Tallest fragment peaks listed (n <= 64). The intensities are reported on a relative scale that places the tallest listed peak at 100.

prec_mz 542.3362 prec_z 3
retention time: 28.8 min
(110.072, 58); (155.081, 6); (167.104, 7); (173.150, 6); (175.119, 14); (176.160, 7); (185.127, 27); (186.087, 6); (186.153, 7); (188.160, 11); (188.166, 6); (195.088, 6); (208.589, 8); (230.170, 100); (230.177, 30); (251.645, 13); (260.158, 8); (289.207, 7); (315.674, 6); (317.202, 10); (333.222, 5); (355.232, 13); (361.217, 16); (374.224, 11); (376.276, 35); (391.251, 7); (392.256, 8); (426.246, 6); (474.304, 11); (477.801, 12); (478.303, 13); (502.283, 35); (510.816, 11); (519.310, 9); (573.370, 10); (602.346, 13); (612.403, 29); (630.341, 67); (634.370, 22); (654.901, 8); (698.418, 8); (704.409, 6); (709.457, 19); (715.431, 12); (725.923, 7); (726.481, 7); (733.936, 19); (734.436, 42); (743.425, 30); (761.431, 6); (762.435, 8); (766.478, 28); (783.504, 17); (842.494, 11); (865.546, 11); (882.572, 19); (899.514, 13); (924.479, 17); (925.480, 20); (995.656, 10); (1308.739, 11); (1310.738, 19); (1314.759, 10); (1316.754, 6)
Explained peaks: 230.170: intact tag, 630.341: b4, 376.276: y1, 502.283: b3, 743.425: b5, 612.403: y3-NH3, 766.478: y5-NH3, 882.572: y6, 709.457: y4-NH3, 783.504: y5, 355.232: y4-NH3²⁺, 602.346: a4, 899.514: b7, 715.431: a5, 865.546: y6-NH3, 374.224: b2, 842.494: b6, 317.202: b1, 995.656: y7, 392.256: y5²⁺, 654.901: y10²⁺, 726.481: y4, 289.207: a1
Likeliest peptide: [TMT6plex]-SGQQIVGPPRK[TMT6plex]
Chance of being right: 0.99
Elemental formula: C66[13C]8H127N19[15N]2O19; Precursor error: +2.6 ppm; Matched intensity: 49%; Bonds covered: 8 of 10; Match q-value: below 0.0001; Precursor neutral mass: 1623.987 Da

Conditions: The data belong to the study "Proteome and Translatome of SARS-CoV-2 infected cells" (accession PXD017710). Organism of origin: Homo sapiens. Recorded for this sample: run type: fraction series; material: cells; fraction: 7. Digestion was done with trypsin. Fragment spectra were generated by HCD and measured on Q Exactive HF.